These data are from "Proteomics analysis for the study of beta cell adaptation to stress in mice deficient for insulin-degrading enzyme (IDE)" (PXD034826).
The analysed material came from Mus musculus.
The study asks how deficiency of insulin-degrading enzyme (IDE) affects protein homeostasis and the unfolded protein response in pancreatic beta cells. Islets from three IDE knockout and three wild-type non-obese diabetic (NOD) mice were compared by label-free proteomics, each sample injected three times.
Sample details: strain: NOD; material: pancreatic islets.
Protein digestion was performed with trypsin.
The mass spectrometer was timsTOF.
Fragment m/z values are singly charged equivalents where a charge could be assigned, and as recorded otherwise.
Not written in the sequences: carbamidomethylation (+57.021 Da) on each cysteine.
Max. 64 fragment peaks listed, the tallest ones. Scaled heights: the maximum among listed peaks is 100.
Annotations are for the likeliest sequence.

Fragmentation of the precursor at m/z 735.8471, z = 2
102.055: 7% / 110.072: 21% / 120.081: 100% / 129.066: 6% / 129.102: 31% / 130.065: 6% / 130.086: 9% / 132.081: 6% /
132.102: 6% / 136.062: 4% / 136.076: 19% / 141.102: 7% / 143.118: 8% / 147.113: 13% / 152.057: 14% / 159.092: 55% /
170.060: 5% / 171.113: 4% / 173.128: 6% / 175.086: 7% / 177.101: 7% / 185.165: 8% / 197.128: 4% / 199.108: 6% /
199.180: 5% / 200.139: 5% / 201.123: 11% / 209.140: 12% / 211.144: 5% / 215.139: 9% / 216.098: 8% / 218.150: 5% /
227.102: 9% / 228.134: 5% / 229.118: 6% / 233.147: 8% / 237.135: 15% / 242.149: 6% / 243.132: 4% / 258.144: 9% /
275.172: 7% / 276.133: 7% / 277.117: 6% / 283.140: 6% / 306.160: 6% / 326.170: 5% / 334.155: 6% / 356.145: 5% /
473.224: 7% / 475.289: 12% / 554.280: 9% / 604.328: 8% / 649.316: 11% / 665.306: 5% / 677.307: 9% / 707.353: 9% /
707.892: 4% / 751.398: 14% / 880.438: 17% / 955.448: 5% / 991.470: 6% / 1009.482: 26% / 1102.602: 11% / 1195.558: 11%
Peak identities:
147.113  y1
275.172  y2
475.289  y4
604.328  y5
751.398  y6
880.438  y7
1009.482  y8
1195.558  y9
129.066  b2
276.133  b3
129.102  y1-H2O
130.086  y1-NH3
258.144  y2-NH3
991.470  y8-H2O
173.128  int(SL-CO)
201.123  int(SL)
242.149  int(LQ)
277.117  int(EF)
306.160  int(FW-CO)
334.155  int(FW)
102.055  immonium E
120.081  immonium F
159.092  immonium W
Assignment: AGFWEEFESLQK (firm)
Elemental formula: C69H95N15O21 | Calculated monoisotopic mass: 1469.6827 Da | Precursor mass error: -2.1 ppm | Intensity explained: 55% | Bond coverage: 9 of 11 | Protein match: Tyrosine-protein phosphatase non-receptor type 6 (Ptpn6, P29351) | Location: 242-253 | Species: Mus musculus